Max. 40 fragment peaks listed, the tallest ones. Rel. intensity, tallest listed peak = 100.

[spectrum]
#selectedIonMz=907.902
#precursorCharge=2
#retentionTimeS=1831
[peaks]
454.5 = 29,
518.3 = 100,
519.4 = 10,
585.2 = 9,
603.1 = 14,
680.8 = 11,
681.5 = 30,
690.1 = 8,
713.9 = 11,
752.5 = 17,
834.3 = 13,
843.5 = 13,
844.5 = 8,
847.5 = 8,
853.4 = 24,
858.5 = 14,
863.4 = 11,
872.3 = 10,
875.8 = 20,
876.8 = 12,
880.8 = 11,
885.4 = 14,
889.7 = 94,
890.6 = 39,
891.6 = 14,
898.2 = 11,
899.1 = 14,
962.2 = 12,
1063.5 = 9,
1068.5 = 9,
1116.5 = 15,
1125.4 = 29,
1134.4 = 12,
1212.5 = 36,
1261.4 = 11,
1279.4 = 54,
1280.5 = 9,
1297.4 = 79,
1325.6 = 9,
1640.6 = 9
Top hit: SDDATLSGSQTAM(+31.99)PVM(+15.99)R [favoured] or SDDATLSGSQTAM(+31.99)P(+15.99)VMR [outside chance]
Measured neutral mass: 1813.789 Da
Peak labels, taking the likeliest candidate: y4 = 518.3; b13 = 1297.4; b13-H2O = 1279.4; y11 = 1212.5; y5 = 681.5; y10 = 1125.4; y7 = 853.4; y6 = 752.5; b12-H2O = 1116.5; precursor-H2O^2 = 899.1; b6 = 603.1; b9 = 834.3; b10 = 962.2; b12 = 1134.4; y13^2 = 713.9; y4 isotope = 519.4; y9 = 1068.5; y12 = 1325.6; b11 = 1063.5; b16 = 1640.6; b6-H2O = 585.2; b7 = 690.1

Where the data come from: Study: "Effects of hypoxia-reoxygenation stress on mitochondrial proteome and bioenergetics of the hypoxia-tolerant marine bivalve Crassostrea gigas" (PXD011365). This sample is of Magallana gigas origin. Conditions of this sample: material: gill mitochondria. Cleaved with trypsin. The method of fragmentation was CID. Low-resolution MS/MS; allow 0.5 m/z on fragment masses.